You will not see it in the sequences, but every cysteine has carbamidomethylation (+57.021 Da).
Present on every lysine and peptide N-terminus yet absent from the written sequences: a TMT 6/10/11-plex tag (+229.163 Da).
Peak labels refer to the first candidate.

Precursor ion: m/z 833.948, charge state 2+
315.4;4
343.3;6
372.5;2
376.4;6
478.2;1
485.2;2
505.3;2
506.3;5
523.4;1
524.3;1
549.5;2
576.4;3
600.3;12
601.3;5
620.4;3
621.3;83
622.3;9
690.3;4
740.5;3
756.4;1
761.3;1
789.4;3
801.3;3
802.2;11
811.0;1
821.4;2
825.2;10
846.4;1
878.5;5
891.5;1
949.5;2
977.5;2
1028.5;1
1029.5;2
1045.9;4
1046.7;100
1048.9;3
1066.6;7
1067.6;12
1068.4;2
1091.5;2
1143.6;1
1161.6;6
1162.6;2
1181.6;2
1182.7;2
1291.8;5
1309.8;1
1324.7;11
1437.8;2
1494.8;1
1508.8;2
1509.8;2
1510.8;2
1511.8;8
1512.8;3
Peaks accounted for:
ion	m/z
y1	376.4
y2	505.3
y3	576.4
y6	878.5
y8	1046.7
y9	1161.6
y10	1324.7
b1	343.3
b2	506.3
b3	621.3
b5	789.4
b7	977.5
b10	1291.8
a1	315.4
p-H2O++	825.2
b3 isotope	622.3
Leading candidate: IYDPAGMNAEK
Assignment confidence: 99%
Cleavages seen: 8 of 10; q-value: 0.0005; Source protein: Glutamate dehydrogenase (PAPYR_6291, A0ABQ8UHX7); Taxon: Paratrimastix pyriformis; Observed mass: 1665.881 Da

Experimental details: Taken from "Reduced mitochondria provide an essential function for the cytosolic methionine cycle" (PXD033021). The sample was prepared from Paratrimastix pyriformis. Sample details: material: cells; tmt channels: differential centrifugation subcellular fractions (LOPIT). Cleaved with trypsin. Setup: Orbitrap Fusion, CID. Fragment masses are of low resolution, good to about 0.5 m/z.